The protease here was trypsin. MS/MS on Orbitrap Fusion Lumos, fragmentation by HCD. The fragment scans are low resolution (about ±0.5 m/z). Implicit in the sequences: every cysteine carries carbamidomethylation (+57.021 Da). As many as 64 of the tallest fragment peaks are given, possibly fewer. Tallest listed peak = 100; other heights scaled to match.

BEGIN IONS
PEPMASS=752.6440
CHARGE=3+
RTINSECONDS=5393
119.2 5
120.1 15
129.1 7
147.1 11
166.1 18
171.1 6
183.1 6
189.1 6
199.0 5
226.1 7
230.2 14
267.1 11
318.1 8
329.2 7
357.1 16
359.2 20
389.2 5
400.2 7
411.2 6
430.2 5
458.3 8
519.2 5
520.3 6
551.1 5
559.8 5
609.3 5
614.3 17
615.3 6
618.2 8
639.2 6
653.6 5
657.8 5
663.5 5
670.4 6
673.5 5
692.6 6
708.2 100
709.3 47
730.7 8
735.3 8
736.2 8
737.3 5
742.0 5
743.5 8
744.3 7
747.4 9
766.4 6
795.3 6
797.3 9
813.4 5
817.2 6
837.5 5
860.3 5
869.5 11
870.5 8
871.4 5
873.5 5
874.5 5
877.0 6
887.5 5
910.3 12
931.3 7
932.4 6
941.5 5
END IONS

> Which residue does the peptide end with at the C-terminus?
The residue is phenylalanine (F).

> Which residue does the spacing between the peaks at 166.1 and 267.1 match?
The gap equals 101.0 and corresponds to threonine (T), which has a residue mass of 101.0.

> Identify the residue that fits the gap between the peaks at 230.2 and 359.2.
Taking the difference yields 129.0, in agreement with glutamate (E), residue mass 129.0.

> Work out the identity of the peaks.
166.1 y1 | 267.1 y2 | 869.5 y7 | 230.2 b2 | 359.2 b3 | 458.3 b4 | 618.2 b5 | 873.5 b8 | 887.5 b15++ | 120.1 immonium F | 870.5 y7 iso1

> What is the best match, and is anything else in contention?
TQEVCPTGCGCHCLLESTF [0.99]

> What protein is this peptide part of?
GATOR2 complex protein WDR59 (Wdr59, Q8C0M0), residues 974 to 992.

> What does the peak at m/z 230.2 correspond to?
m/z 230.2, ion b2, the first 2 residues (TQ), charge 1+.

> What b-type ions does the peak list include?
b2, b3, b4, b5, b8 and b15.